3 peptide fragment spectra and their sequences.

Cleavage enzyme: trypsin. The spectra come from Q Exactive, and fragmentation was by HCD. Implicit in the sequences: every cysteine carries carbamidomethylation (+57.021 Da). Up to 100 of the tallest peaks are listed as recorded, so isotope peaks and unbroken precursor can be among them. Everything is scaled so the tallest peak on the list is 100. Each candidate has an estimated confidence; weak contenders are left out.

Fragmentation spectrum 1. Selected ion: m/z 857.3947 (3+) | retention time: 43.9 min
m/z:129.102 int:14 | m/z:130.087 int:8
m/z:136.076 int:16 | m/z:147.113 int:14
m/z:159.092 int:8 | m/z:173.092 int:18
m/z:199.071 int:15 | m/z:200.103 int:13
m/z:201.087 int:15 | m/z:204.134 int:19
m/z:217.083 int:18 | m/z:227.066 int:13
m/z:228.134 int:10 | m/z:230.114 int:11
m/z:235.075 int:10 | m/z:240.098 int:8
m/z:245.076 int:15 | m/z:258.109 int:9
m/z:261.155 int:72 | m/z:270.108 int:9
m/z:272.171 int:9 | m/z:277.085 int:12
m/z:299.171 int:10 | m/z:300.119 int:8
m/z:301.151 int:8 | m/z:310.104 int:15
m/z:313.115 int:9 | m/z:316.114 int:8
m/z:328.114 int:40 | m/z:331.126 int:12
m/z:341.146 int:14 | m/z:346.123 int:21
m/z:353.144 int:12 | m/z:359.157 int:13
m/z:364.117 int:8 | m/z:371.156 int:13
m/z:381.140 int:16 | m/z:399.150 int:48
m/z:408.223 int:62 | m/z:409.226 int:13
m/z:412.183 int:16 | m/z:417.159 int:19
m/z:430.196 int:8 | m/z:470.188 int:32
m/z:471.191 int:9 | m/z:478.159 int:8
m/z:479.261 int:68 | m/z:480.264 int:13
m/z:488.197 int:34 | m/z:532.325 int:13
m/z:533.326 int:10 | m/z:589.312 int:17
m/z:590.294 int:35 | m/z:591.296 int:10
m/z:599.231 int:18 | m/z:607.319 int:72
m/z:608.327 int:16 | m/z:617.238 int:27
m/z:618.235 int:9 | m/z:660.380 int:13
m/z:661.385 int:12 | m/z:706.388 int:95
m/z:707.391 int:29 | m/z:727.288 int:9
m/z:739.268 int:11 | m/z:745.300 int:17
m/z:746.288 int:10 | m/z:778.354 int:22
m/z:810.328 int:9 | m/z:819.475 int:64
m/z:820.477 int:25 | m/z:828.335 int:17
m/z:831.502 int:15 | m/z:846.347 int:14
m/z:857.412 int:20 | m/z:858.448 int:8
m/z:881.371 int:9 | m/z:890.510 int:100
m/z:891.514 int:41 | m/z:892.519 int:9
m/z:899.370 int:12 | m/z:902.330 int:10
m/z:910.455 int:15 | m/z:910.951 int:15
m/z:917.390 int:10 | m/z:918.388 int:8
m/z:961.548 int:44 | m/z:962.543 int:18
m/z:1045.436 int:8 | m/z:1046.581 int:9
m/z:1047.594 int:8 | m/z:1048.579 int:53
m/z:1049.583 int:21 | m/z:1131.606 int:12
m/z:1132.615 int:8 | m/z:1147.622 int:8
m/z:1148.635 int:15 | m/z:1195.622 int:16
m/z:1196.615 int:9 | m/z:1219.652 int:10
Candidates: {"EDTAAEQTAQGGSEM[Oxidation]SAALVQAFGGK": "99%"}
Modifications: oxidation on M15 | Precursor neutral mass: 2569.162 Da
Matched peaks: 147.113 y1 | 204.134 y2 | 261.155 y3 | 408.223 y4 | 479.261 y5 | 607.319 y6 | 706.388 y7 | 819.475 y8 | 890.510 y9 | 961.548 y10 | 1048.579 y11 | 1195.622 y12 | 245.076 b2 | 346.123 b3 | 417.159 b4 | 488.197 b5 | 617.238 b6 | 745.300 b7 | 846.347 b8 | 917.390 b9 | 1045.436 b10 | 129.102 y1-H2O | 130.087 y1-NH3 | 590.294 y6-NH3 | 589.312 y12-H2O 2+ | 227.066 b2-H2O | 328.114 b3-H2O | 399.150 b4-H2O | 470.188 b5-H2O | 599.231 b6-H2O | 727.288 b7-H2O | 828.335 b8-H2O | 899.370 b9-H2O | 217.083 a2 | 173.092 int(TA) | 200.103 int(AQ) | 201.087 int(AE) | 228.134 int(VQ) | 230.114 int(QT) | 235.075 int(M[Oxidation]S) | 240.098 int(EQ-H2O) | 258.109 int(EQ) | 277.085 int(EM[Oxidation]) | 299.171 int(VQA) | 301.151 int(QTA) | 331.126 int(GGSE) | 341.146 int(EQT-H2O) | 359.157 int(EQT) | 364.117 int(SEM[Oxidation]) | 430.196 int(AEQT) | 409.226 y4 isotope | 471.191 b5-H2O isotope | 480.264 y5 isotope | 591.296 y6-NH3 isotope | 608.327 y6 isotope | 707.391 y7 isotope | 820.477 y8 isotope | 891.514 y9 isotope | 892.519 y9 2nd isotope | 918.388 b9 isotope | 962.543 y10 isotope | 1049.583 y11 isotope | 1196.615 y12 isotope

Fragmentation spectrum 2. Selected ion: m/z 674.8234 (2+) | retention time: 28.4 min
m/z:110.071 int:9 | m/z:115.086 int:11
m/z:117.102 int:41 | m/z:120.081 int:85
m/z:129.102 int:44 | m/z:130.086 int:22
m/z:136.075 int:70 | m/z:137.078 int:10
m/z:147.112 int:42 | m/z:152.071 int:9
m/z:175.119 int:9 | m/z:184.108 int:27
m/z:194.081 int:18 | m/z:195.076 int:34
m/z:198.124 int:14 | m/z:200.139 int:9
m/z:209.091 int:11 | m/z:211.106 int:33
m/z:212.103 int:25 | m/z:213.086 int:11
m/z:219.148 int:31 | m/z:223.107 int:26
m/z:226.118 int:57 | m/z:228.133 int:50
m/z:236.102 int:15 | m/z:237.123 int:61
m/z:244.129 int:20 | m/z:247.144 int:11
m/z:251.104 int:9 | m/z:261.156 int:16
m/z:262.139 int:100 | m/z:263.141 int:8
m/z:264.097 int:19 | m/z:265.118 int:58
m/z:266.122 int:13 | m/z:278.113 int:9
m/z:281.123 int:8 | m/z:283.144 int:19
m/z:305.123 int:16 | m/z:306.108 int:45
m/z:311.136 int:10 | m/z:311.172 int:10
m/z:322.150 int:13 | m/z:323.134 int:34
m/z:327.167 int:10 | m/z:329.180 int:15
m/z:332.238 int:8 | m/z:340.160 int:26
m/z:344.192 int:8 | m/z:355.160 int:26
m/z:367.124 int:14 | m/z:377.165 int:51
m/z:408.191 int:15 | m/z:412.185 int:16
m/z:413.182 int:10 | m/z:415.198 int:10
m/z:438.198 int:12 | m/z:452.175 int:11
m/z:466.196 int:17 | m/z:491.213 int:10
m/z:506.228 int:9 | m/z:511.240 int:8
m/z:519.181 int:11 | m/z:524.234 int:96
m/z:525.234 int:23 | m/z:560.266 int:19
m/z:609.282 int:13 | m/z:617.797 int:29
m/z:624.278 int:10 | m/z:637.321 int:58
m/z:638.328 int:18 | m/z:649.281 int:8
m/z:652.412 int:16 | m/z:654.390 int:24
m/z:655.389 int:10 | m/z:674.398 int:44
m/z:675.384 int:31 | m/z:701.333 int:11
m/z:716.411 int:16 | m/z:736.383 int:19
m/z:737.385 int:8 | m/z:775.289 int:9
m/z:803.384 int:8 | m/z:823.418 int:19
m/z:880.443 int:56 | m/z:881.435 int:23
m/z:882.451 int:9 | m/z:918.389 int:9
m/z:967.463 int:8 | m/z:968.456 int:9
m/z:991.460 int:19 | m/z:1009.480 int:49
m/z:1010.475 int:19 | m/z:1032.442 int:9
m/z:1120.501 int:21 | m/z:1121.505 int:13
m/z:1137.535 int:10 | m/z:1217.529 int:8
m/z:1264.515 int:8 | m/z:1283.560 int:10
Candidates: {"NPQEGSVIFDDK": "99%"}
Modifications: none | Precursor neutral mass: 1347.632 Da
Matched peaks: 147.112 y1 | 262.139 y2 | 377.165 y3 | 524.234 y4 | 637.321 y5 | 736.383 y6 | 823.418 y7 | 880.443 y8 | 1009.480 y9 | 1137.535 y10 | 617.797 y11 2+ | 212.103 b2 | 340.160 b3 | 129.102 y1-H2O | 130.086 y1-NH3 | 244.129 y2-H2O | 506.228 y4-H2O | 991.460 y9-H2O | 1120.501 y10-NH3 | 560.266 y10-H2O 2+ | 609.282 y11-NH3 2+ | 195.076 b2-NH3 | 322.150 b3-H2O | 323.134 b3-NH3 | 452.175 b4-NH3 | 184.108 a2 | 198.124 int(PQ-CO) | 226.118 int(PQ) | 261.156 int(IF) | 355.160 int(PQE) | 491.213 int(IFDD) | 120.081 imm. F | 263.141 y2 isotope | 525.234 y4 isotope | 638.328 y5 isotope | 737.385 y6 isotope | 1010.475 y9 isotope | 1121.505 y10-NH3 isotope

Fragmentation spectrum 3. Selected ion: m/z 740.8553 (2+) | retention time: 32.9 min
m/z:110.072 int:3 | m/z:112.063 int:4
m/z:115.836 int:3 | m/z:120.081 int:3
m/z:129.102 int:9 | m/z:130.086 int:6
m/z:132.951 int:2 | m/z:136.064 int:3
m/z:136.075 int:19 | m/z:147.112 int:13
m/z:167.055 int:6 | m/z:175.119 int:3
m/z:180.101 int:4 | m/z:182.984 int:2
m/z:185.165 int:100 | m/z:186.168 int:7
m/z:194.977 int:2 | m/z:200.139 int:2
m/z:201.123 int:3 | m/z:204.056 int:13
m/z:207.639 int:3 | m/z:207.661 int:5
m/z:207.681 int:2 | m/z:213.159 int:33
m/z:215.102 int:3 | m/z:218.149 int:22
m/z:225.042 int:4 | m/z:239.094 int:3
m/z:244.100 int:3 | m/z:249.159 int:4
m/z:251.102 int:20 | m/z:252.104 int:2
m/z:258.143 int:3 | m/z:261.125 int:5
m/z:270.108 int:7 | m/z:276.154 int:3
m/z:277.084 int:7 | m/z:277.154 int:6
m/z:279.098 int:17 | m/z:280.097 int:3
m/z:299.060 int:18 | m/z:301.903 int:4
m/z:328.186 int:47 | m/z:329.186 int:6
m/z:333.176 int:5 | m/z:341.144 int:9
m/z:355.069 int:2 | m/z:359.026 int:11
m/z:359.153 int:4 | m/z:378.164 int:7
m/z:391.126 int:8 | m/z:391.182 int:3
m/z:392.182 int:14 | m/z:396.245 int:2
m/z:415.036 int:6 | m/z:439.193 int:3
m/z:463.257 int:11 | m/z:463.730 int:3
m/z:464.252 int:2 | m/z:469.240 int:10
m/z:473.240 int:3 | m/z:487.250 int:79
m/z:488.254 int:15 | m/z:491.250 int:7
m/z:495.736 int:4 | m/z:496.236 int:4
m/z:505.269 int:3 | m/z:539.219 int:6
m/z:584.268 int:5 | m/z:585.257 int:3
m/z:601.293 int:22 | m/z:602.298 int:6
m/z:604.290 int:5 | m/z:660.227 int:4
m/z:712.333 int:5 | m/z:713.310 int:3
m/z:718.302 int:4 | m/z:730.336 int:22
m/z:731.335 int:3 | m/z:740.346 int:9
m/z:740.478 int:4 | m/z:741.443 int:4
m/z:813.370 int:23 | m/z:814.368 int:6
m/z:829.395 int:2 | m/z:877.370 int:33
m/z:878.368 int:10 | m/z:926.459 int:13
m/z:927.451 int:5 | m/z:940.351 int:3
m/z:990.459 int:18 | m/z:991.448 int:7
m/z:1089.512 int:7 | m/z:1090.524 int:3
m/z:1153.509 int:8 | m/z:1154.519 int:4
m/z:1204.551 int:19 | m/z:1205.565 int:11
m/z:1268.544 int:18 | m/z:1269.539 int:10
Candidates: {"LVDYLM[Oxidation]ENPGDAK": "99%"}
Modifications: oxidation on M6 | Precursor neutral mass: 1479.696 Da
Matched peaks: 147.112 y1 | 218.149 y2 | 333.176 y3 | 487.250 y5 | 601.293 y6 | 730.336 y7 | 877.370 y8 | 439.193 y8 2+ | 990.459 y9 | 1153.509 y10 | 1268.544 y11 | 213.159 b2 | 328.186 b3 | 491.250 b4 | 129.102 y1-H2O | 130.086 y1-NH3 | 200.139 y2-H2O | 201.123 y2-NH3 | 469.240 y5-H2O | 584.268 y6-NH3 | 713.310 y7-NH3 | 813.370 y8-CH4SO | 926.459 y9-CH4SO | 1089.512 y10-CH4SO | 1204.551 y11-CH4SO | 473.240 b4-H2O | 185.165 a2 | 463.257 a4 | 215.102 int(VD) | 249.159 int(YL-CO) | 251.102 int(DY-CO) | 261.125 int(LM[Oxidation]) | 270.108 int(PGD) | 277.084 int(M[Oxidation]E) | 277.154 int(YL) | 279.098 int(DY) | 341.144 int(ENP) | 378.164 int(VDY) | 391.126 int(M[Oxidation]EN) | 392.182 int(DYL) | 539.219 int(DYLM[Oxidation]) | 136.075 imm. Y | 186.168 a2 isotope | 252.104 int(DY-CO) isotope | 329.186 b3 isotope | 488.254 y5 isotope | 602.298 y6 isotope | 731.335 y7 isotope | 814.368 y8-CH4SO isotope | 878.368 y8 isotope | 1090.524 y10-CH4SO isotope | 1154.519 y10 isotope | 1205.565 y11-CH4SO isotope | 1269.539 y11 isotope